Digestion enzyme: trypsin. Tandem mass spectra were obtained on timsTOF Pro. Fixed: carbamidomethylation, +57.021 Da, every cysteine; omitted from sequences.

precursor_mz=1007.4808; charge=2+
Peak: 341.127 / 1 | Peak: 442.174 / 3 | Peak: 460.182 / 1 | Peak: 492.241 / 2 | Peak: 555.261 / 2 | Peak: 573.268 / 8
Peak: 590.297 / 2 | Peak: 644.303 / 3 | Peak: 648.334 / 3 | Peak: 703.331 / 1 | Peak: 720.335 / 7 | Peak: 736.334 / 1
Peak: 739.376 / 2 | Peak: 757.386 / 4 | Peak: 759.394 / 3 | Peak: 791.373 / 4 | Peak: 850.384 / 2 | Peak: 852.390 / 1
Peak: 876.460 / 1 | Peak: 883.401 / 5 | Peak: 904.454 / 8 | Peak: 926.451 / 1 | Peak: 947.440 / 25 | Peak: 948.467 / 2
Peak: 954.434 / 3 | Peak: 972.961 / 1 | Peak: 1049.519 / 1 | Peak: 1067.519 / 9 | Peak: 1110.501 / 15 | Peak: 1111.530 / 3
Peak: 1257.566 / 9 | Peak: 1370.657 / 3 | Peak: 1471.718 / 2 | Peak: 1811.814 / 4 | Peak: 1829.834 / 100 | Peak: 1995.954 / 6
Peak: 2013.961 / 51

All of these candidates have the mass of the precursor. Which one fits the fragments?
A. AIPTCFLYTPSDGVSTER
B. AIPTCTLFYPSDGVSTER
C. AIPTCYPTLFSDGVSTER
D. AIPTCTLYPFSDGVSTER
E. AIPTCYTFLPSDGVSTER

B
How many b and y ions does each candidate match? 7 for A, 13 for B, 5 for C, 9 for D and 8 for E.

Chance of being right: 99%
Peak annotations: 1829.834 y16, 2013.961 prec, 947.440 y9, 1110.501 y10, 1067.519 b9, 1257.566 y11, 904.454 b8, 573.268 PTCTL internal, 720.335 PTCTLF internal, 757.386 b7, 1811.814 y16-18, 644.303 b6, 648.334 y6, 1370.657 y12, 739.376 b7-18, 850.384 y8, 492.241 y4, 1471.718 y13, 460.182 PTCT internal, 876.460 a8, 1049.519 b9-18